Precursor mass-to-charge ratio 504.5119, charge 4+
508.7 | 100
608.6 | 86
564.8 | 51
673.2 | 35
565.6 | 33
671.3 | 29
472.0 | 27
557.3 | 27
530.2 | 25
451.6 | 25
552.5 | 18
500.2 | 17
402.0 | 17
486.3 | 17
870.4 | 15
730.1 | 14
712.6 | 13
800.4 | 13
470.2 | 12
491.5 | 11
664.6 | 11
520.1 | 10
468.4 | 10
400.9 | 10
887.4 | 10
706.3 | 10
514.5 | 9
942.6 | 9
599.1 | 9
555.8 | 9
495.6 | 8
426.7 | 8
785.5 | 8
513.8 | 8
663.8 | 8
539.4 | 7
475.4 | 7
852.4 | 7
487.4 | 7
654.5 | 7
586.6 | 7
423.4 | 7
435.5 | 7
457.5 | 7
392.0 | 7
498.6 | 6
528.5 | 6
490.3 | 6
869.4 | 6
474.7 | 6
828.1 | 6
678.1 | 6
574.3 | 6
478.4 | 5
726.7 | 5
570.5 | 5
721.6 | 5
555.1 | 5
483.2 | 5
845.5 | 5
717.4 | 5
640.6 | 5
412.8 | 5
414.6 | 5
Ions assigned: {"y8^2+": 508.7, "y9^2+ +L": 564.8, "y10^2+ +S": 608.6, "y11^2+ +E": 673.2, "y12^2+ +N": 730.1, "b4": 486.3, "b5 +A": 557.3, "b6 +N": 671.3, "b7 +E": 800.4, "b7^2+": 400.9, "b8 +S": 887.4, "y6-17": 785.5, "b8-18": 869.4, "b4 iso1": 487.4}
First choice: EREAANESLNVTLQRER
Confidence: 99%
PTMs: none
Elemental formula: C81H139N29O31
Calculated mass: 2014.0192 Da
Precursor error: -0.3 ppm
Intensity explained: 46%
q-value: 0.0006
Precursor neutral mass: 2014.018 Da

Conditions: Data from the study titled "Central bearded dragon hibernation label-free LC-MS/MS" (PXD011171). Organism(s): Pogona vitticeps. Proteins were proteolysed with trypsin. For these measurements the instrument was Orbitrap Fusion Lumos. The fragment scans are low resolution (about ±0.5 m/z).